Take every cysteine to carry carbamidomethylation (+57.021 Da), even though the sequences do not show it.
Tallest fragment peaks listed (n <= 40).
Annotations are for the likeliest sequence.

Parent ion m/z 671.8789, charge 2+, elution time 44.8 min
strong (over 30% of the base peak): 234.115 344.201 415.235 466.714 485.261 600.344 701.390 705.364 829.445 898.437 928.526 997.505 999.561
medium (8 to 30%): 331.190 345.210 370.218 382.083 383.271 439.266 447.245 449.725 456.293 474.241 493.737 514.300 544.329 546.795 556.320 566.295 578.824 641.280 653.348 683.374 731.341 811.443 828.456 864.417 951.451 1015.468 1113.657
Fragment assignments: 456.293 -> y4, 600.344 -> y6, 701.390 -> y7, 829.445 -> y8, 928.526 -> y9, 999.561 -> y10, 344.201 -> b3, 415.235 -> b4, 514.300 -> b5, 439.266 -> y4-NH3, 683.374 -> y7-H2O, 811.443 -> y8-H2O
Leading candidate: VMLAVQTGSPLAR
How sure: very high, 99%
Lower-ranked matches: none
Modified residues: none; Elemental formula: C58H103N17O17S; Calculated mass: 1341.7439 Da; Precursor mass error: -0.5 ppm; Intensity explained: 45%; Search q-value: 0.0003; Measured neutral mass: 1341.743 Da

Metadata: Proteins were subjected to digestion with trypsin. Instrument | Q Exactive.